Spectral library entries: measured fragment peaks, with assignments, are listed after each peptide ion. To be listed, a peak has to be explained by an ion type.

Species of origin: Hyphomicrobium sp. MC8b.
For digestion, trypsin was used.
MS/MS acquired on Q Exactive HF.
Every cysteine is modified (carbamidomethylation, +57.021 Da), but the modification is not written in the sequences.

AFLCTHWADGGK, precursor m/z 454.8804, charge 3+
110.07	28	imm H
115.05	2	GG internal
120.08	100	imm F
129.10	28	y1-H2O
130.09	8	y1-NH3
133.04	2	imm C(cam)
147.11	10	y1
159.09	10	imm W
191.12	32	a2
204.13	4	y2
219.11	6	b2
221.10	2	TH-H2O internal
239.11	7	TH internal
261.16	20	y3
296.15	2	HW-CO internal
324.14	4	HW internal
376.18	5	y4
381.13	2	CTH-H2O internal
399.15	2	CTH internal
425.19	4	THW internal
430.17	4	WADG internal
447.22	7	y5
510.21	2	HWAD internal
516.22	2	y9(2+)
633.29	13	y6
770.36	5	y7
871.40	2	y8
Conf.: 99%

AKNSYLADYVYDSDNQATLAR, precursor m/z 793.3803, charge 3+
175.12	59	y1
185.13	8	LA internal
200.14	12	b2
202.08	6	NS internal
229.13	8	y2-NH3
235.14	22	YV-CO internal
246.16	37	y2
251.10	36	SY internal
263.14	8	YV internal
279.10	37	DY internal
300.16	7	LAD internal
350.13	12	ADY internal
359.24	24	y3
365.14	10	NSY internal
460.29	69	y4
531.32	78	y5
564.28	11	b5
642.35	8	y6-NH3
659.38	29	y6
677.36	10	b6
748.41	13	b7
756.40	10	y7-NH3
773.43	89	y7
863.42	52	b8
888.45	30	y8
957.47	8	y9-H2O
958.46	10	y9-NH3
975.49	90	y9
1009.46	10	b9-NH3
1026.48	29	b9
1072.50	10	y10-H2O
1073.48	24	y10-NH3
1090.52	100	y10
1125.56	13	b10
1235.56	22	y11-H2O
1236.55	26	y11-NH3
1253.57	98	y11
Conf.: 99%